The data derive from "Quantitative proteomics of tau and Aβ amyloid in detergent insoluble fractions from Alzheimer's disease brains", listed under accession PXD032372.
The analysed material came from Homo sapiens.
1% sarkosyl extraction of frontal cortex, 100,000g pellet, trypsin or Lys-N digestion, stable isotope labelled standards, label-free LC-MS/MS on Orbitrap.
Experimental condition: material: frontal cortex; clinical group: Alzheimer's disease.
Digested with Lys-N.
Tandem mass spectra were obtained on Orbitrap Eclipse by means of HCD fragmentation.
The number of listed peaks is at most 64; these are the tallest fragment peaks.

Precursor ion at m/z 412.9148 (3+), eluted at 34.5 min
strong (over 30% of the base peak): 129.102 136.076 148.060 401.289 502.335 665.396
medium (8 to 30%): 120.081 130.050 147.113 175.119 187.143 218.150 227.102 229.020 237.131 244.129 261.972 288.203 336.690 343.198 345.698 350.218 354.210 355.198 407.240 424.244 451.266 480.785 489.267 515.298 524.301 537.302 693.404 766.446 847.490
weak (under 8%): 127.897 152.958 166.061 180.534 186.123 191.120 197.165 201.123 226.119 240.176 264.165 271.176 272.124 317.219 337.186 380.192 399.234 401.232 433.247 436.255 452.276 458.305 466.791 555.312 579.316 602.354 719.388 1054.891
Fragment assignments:
136.076 immonium Y
175.119 y1
201.123 internal VT
226.119 b2-H2O
227.102 b2-NH3
244.129 b2
271.176 y2-NH3
288.203 y2
343.198 internal DKV
354.210 b3-H2O
355.198 b3-NH3
401.289 y3
407.240 prec-NH3+++
502.335 y4
555.312 b5-NH3
665.396 y5
766.446 y6
Leading candidate: KDKVTYTLLR
Posterior probability: 0.99
Molecular formula: C56H97N15O16 | Mass error: -1.0 ppm | Matched intensity: 43% | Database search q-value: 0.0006 | From protein: Electrogenic sodium bicarbonate cotransporter 1 (SLC4A4, Q9Y6R1) | Protein positions: 201-210 | Order taken from the database: K1-D2, K3-V4
Probable co-eluting peptide: KIKGEHPGLSIGDVAK [z=4] - y1 147.113, y2 218.150, y3 317.219, y5 489.267, y6 602.354, b6 693.404